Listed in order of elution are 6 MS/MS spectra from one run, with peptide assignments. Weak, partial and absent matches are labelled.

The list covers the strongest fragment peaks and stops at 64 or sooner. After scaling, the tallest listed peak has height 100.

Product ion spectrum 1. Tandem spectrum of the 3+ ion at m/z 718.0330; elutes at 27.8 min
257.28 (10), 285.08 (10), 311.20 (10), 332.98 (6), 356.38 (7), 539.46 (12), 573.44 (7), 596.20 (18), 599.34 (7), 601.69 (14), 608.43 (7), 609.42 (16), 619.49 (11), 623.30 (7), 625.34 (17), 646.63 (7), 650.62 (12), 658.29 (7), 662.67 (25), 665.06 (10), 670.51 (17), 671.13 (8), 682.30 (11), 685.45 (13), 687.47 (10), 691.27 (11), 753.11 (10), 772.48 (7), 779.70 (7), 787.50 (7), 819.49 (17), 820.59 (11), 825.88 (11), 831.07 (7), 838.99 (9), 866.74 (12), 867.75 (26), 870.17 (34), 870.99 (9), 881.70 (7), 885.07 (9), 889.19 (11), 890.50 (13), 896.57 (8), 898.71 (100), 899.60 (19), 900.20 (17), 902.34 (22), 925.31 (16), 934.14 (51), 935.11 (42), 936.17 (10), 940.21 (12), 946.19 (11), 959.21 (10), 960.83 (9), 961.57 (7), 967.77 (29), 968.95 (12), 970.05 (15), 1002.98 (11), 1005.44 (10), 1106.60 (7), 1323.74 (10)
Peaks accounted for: 898.71 = y16++; 934.14 = y17++; 870.17 = y15++; 967.77 = b19++; 662.67 = y11++; 670.51 = y19+++; 819.49 = y14++; 682.30 = b9-H2O; 1002.98 = b20++; 1005.44 = y19++; 285.08 = b4; 1323.74 = y11; 599.34 = y16+++; 623.30 = y17+++; 356.38 = b5; 608.43 = y5; 573.44 = a8; 772.48 = b16++
Sequence: AAAAAGTSVKPIFSRDM[Oxidation]NEAK with an M+1 precursor 0.98
Neutral mass: 2151.077 Da (M+1 peak)

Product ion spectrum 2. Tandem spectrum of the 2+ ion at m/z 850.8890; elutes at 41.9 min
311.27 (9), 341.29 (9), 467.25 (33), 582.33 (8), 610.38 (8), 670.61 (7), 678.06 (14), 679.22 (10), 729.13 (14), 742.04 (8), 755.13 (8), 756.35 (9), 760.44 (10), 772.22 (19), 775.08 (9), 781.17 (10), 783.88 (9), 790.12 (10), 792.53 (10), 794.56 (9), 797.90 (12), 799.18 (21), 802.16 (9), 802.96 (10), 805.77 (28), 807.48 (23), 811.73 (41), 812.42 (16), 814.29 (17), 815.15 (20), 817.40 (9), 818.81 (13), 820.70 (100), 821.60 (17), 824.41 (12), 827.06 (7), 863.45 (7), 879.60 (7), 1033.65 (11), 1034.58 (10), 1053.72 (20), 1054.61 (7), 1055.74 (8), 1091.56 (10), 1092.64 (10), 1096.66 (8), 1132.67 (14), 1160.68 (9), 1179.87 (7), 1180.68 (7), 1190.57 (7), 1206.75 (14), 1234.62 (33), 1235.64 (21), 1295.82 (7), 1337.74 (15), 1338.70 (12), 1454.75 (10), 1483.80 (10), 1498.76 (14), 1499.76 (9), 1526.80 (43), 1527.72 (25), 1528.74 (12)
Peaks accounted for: 1526.80 = b14; 467.25 = a4; 1527.72 = b14 M+1; 1206.75 = y11; 1498.76 = y13; 1132.67 = y10-NH3; 794.56 = y7; 1499.76 = y13 M+1; 879.60 = a8
Sequence: MAM[Dioxidation]EGEILFSGGRDR 0.25; else M[Dioxidation]AMEGEILFSGGRDR 0.15
Neutral mass: 1699.763 Da

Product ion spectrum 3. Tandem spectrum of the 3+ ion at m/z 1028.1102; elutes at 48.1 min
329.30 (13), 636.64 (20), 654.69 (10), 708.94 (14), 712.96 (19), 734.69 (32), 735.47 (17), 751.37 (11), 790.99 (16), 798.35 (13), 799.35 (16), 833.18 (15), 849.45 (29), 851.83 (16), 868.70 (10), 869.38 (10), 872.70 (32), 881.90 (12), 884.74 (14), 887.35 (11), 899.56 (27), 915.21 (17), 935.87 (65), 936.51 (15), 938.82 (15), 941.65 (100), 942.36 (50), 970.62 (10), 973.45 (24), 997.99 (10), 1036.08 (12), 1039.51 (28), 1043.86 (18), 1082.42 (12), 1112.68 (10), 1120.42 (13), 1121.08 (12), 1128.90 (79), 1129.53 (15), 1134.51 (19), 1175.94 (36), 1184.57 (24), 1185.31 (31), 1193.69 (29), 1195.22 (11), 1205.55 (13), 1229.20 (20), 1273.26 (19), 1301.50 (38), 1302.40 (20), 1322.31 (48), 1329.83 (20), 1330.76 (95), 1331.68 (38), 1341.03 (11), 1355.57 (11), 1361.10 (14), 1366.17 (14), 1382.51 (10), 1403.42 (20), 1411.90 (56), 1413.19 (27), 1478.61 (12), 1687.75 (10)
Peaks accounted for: 941.65 = y24+++; 1128.90 = y19++; 1411.90 = y24++; 1301.50 = y22++; 973.45 = b17++; 1273.26 = y21++; 1043.86 = y17++; 851.83 = b15++; 799.35 = b14-H2O++; 1361.10 = b23++; 798.35 = y13++ or a7; 887.35 = y23+++
Sequence: FIYGGC[Carbamidomethyl]QGNN[Deamidated]NNFQSENVC[Carbamidomethyl]KDIC[Carbamidomethyl]SQK 0.20; else FIYGGC[Carbamidomethyl]QGNNNNFQSENVC[Carbamidomethyl]KDIC[Carbamidomethyl]SQ[Deamidated]K 0.15; else FIYGGC[Carbamidomethyl]QGNNNN[Deamidated]FQSENVC[Carbamidomethyl]KDIC[Carbamidomethyl]SQK 0.10; else FIYGGC[Carbamidomethyl]QGNNN[Deamidated]NFQSENVC[Carbamidomethyl]KDIC[Carbamidomethyl]SQK 0.10
Neutral mass: 3081.309 Da

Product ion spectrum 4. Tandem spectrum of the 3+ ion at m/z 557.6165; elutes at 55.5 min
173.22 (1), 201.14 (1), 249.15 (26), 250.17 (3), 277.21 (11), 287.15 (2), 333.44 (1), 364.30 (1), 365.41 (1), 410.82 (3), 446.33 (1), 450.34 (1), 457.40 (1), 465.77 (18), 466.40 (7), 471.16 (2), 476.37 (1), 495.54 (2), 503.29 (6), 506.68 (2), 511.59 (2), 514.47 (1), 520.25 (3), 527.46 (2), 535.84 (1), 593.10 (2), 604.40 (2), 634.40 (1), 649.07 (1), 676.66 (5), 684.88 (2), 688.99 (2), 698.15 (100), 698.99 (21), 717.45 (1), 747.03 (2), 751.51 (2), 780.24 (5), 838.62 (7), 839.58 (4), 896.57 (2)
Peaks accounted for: 698.15 = y11++; 249.15 = a2; 465.77 = y11+++; 277.21 = b2; 466.40 = y3; 503.29 = b8++; 520.25 = y12+++; 688.99 = y11-H2O++; 593.10 = y9++
Sequence: IYPLFHAM[Dioxidation]SLQYR 0.85
Precursor error: -0.6 ppm | Taxon: Sus scrofa | Neutral mass: 1669.828 Da

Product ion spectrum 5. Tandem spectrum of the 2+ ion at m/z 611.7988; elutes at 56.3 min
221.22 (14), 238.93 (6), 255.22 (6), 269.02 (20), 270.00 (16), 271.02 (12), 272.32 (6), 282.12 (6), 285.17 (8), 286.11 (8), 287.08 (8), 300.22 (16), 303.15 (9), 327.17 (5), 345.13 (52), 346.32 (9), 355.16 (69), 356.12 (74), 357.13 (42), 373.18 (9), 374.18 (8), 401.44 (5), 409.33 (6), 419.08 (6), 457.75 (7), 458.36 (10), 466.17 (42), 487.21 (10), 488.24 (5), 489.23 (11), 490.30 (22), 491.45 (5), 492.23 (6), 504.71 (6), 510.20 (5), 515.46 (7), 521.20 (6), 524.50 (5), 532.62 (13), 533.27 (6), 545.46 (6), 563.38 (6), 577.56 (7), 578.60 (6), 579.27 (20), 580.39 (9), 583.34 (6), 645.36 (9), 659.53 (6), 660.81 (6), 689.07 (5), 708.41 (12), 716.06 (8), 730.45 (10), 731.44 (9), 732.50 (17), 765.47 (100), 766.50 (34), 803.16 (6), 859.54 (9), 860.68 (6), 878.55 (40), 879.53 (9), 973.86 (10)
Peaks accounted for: 765.47 = y7; 355.16 = y6++; 345.13 = b3; 466.17 = y4; 878.55 = y8; 766.50 = y7 M+1; 579.27 = y5; 708.41 = y6; 458.36 = b4; 580.39 = y5 M+1; 879.53 = y8 M+1; 515.46 = b5; 409.33 = y3; 327.17 = b3-H2O
Sequence: TGWIGELGAM[Dioxidation]R 0.85
Precursor error: +1.5 ppm | Taxon: Sus scrofa | Neutral mass: 1221.583 Da

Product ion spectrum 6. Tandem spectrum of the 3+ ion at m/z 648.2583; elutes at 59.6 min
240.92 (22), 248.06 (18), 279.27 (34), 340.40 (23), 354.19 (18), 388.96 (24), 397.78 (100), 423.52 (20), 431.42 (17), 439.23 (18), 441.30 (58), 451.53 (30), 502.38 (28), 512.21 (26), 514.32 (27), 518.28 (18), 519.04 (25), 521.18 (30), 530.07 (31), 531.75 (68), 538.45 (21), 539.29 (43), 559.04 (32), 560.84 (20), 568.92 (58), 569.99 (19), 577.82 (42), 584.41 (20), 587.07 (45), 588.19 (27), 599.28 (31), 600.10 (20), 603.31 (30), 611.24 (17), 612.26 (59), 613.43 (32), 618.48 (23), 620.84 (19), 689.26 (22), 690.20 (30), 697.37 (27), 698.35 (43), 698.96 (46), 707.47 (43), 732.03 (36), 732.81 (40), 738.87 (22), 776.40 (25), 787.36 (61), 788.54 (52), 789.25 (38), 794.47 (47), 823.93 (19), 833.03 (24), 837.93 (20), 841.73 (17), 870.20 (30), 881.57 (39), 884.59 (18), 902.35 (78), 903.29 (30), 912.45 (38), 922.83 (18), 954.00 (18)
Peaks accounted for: 902.35 = b7; 531.75 = b8++; 787.36 = y13++; 441.30 = y8++; 794.47 = y7; 539.29 = y4; 707.47 = y12++; 577.82 = y10++; 881.57 = y8; 789.25 = b6; 530.07 = b4; 521.18 = y9++; 903.29 = b7 M+1; 690.20 = b5; 697.37 = y6; 512.21 = b4-H2O or y9-H2O++; 776.40 = y7-H2O; 618.48 = y11-H2O++
Sequence: C[Pyro-carbamidomethyl]PEC[Carbamidomethyl]C[Carbamidomethyl]VIC[Carbamidomethyl]SPGTYNSR 0.70
Neutral mass: 1941.753 Da

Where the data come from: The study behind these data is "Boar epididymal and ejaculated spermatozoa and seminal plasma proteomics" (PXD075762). The biological source of the sample is Sus scrofa domesticus. The study characterises the proteomes of boar epididymal spermatozoa, ejaculated spermatozoa and seminal plasma to identify seminal plasma proteins bound to ejaculated sperm. Pooled samples from several boars were separated by SDS-PAGE into 20 gel bands each, and each band was analysed by nanoLC-MS/MS, in technical triplicate for the sperm samples. Recorded for this sample: strain: Pietrain; material: epididymal spermatozoa; health: mature fertile; fraction: gel band 18; extract: SDS extraction, SDS-PAGE in-gel tryptic digest. Proteins were proteolysed with trypsin. For these measurements the instrument was LTQ Orbitrap Velos and fragmentation was done by CID. Fragment masses are of low resolution, good to about 0.5 m/z.